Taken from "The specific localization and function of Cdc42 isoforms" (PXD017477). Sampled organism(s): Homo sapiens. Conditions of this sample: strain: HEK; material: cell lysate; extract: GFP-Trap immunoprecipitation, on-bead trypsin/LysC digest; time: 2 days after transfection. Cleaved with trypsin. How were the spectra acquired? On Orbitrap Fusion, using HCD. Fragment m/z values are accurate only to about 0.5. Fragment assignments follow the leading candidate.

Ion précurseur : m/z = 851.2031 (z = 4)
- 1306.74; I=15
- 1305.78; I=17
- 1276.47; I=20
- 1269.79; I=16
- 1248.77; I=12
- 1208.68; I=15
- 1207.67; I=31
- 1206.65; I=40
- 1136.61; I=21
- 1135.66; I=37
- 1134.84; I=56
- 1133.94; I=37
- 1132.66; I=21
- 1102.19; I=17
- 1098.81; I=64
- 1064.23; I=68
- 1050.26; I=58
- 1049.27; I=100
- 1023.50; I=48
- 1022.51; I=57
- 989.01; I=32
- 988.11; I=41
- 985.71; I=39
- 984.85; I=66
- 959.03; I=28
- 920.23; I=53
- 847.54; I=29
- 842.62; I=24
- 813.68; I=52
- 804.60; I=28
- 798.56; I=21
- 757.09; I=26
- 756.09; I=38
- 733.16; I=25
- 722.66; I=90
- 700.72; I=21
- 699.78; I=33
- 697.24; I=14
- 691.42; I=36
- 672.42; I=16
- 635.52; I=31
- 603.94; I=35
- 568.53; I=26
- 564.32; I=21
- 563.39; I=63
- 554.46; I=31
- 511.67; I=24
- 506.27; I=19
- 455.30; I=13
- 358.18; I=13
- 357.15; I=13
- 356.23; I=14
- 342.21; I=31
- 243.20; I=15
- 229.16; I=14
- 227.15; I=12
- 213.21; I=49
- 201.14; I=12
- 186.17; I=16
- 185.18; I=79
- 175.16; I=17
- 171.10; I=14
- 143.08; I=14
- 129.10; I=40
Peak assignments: 175.16 [y1], 185.18 [a2], 213.21 [b2], 342.21 [b3], 506.27 [y4], 511.67 [b9^2+], 563.39 [y5], 564.32 [y5 isotope], 568.53 [b10^2+], 603.94 [b11^2+], 635.52 [y12^2+], 691.42 [y6], 699.78 [y19^3+ or y13^2+], 733.16 [y20^3+], 756.09 [y14^2+], 804.60 [y7], 813.68 [y15^2+], 920.23 [y17^2+], 959.03 [y26^3+], 984.85 [y18^2+], 988.11 [y27^3+], 1022.51 [b9], 1023.50 [b9 isotope], 1049.27 [y19^2+], 1064.23 [y29^3+], 1098.81 [y20^2+], 1132.66 [y11], 1133.94 [y21^2+], 1206.65 [b11], 1207.67 [b11 isotope], 1269.79 [y12], 1276.47 [y24^2+], 1305.78 [b12], 1306.74 [b12 isotope]
ID: VIEVSHWGNIAVEENVDLKHTGAVLKGPFSR (very high, 99%)
Chemical formula: C153H241N43O45; Matched intensity: 64%; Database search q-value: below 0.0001; Protein's organism: Homo sapiens; Observed mass: 3400.783 Da